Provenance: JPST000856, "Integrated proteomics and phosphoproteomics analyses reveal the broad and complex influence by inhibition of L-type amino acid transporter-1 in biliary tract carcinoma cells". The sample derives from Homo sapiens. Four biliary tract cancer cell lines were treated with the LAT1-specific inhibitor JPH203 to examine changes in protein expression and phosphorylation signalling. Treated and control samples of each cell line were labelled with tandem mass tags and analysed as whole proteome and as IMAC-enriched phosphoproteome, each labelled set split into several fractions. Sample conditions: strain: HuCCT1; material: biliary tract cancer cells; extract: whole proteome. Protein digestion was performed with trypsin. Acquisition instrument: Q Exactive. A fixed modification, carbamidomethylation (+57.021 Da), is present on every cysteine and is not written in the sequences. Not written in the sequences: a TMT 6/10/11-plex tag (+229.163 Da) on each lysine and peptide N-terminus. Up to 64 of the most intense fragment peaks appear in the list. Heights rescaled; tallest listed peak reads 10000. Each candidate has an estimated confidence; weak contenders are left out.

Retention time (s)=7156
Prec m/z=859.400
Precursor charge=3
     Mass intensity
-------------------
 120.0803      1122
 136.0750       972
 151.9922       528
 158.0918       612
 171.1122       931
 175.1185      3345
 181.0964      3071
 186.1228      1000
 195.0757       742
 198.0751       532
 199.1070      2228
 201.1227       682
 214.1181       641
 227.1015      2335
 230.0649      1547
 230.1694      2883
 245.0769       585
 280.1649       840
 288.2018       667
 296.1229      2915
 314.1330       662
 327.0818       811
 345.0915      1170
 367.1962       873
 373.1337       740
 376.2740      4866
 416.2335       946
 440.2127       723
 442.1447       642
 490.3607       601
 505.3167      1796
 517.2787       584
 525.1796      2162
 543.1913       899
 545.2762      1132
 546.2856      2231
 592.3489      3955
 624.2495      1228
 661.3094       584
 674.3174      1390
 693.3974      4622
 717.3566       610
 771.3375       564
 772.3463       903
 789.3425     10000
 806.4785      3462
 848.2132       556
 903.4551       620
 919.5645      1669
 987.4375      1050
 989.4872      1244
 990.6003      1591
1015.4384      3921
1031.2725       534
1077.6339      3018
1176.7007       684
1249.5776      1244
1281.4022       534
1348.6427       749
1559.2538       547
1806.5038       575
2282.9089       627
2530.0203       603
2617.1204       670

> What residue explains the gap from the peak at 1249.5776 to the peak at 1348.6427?
The match is valine (V): gap 99.0651, residue mass 99.0684.

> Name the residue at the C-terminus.
R, arginine.

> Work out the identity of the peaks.
y1-NH3+ (158.0918) | y1+ (175.1185) | tag ion (230.1694) | QDE internal (373.1337) | b2+ (416.2335) | PEVN internal (440.2127) | a3+ (517.2787) | b3+ (545.2762) | y4+ (546.2856) | y5+ (661.3094) | b4+ (674.3174) | b5-H2O+ (771.3375) | y6-NH3+ (772.3463) | b5+ (789.3425) | a7+ (987.4375) | y8+ (989.4872) | b7+ (1015.4384) | y10+ (1249.5776) | y11+ (1348.6427)

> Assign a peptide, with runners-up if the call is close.
GEEEDPEVNVEMSLQDEIQ[Deamidated]R [0.98]

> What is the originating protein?
WD repeat-containing protein 3 (WDR3, Q9UNX4), residues 336 to 355.

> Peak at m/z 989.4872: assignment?
That peak, m/z 989.4872, is y8+: the last 8 residues (SLQDEIQR), charge 1+.

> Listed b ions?
b2, b3, b4, b5 and b7.